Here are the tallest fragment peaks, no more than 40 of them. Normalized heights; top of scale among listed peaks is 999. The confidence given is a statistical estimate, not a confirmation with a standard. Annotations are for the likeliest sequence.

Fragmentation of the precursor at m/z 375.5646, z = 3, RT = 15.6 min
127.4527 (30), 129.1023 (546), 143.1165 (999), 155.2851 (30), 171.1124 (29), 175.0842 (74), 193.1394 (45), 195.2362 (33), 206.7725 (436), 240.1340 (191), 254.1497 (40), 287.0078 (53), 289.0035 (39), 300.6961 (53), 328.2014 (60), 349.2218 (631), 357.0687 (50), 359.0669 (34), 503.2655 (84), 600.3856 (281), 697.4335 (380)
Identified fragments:
600.3856 y5
300.6961 y5^2
697.4335 y6
349.2218 y6^2
171.1124 b2
254.1497 b5-H2O^2
143.1165 a2
Candidates, best first:
1) GIEKPPSKLR (probable)
Mods: none; Error: +0.6 ppm; Share of listed intensity explained: 59%; Backbone bonds with an ion: 3 of 9; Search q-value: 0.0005; From protein: Large ribosomal subunit protein eL31 (rpl31e, Q8U3S7); Position in protein: 62-71; Order not fixed by the main ion series: G1-I2, E3-K4, P6-R10

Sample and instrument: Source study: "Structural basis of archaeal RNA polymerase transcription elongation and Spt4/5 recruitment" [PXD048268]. The sample was sourced from Pyrococcus furiosus. Experimental condition: strain: HisOnly; material: His-tag affinity eluate from cell lysate; genotype: plasmid expressing 6xHis-tag only; treatment: pulldown bait: His-tag only (control); time: 12 hours growth; medium: half-strength SME with yeast extract, peptone, pyruvate; setting: 95 °C, anaerobic. The proteins were cleaved with trypsin. Data acquired on Q Exactive HF.